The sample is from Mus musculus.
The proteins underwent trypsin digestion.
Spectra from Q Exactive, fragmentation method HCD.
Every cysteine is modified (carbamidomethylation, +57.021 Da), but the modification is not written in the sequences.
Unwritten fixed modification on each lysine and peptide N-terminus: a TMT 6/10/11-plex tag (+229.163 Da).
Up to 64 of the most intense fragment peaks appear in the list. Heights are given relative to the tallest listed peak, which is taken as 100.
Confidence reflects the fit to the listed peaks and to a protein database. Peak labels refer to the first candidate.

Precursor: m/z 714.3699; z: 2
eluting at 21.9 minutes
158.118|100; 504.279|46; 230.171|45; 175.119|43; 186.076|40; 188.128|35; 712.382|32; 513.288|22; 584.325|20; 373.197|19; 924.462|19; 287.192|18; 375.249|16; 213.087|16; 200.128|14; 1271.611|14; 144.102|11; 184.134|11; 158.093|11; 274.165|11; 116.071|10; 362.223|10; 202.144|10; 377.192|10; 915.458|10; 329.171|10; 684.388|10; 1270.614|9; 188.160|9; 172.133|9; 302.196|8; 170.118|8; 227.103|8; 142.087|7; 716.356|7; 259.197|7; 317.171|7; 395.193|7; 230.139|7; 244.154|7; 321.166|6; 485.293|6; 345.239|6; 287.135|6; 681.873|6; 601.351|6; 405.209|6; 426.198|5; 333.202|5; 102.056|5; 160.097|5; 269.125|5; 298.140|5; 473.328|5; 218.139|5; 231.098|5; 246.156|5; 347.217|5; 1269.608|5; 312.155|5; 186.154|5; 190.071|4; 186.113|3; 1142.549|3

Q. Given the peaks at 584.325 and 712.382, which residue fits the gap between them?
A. The match is glutamine (Q): gap 128.057, residue mass 128.059.

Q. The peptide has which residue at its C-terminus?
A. Arginine, i.e. R.

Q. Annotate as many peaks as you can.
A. {"175.119": "y1 +R", "405.209": "y3 +TE", "504.279": "y4 +V", "716.356": "y6 +PD", "915.458": "y8 +AQ", "287.192": "b1 +G", "513.288": "b3 +PE", "584.325": "b4 +A", "712.382": "b5 +Q", "924.462": "b7 +PD", "158.093": "y1-NH3", "287.135": "y2-NH3", "259.197": "a1", "485.293": "a3", "684.388": "a5", "298.140": "int PEA", "312.155": "int PDV", "426.198": "int PEAQ", "102.056": "Imm-E", "230.171": "tag ion"}

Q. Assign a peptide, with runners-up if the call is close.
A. GPEAQPDVTER
Match confidence: secure

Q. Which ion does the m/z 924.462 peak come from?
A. Ion: b7. m/z: 924.462. Corresponds to the first 7 residues (GPEAQPD), charge 1+.

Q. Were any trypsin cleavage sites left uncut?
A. No missed cleavages.

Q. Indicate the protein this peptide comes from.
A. Pericentrin (Pcnt, P48725), residues 1412 to 1422.

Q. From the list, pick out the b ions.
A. b1, b3, b4, b5 and b7.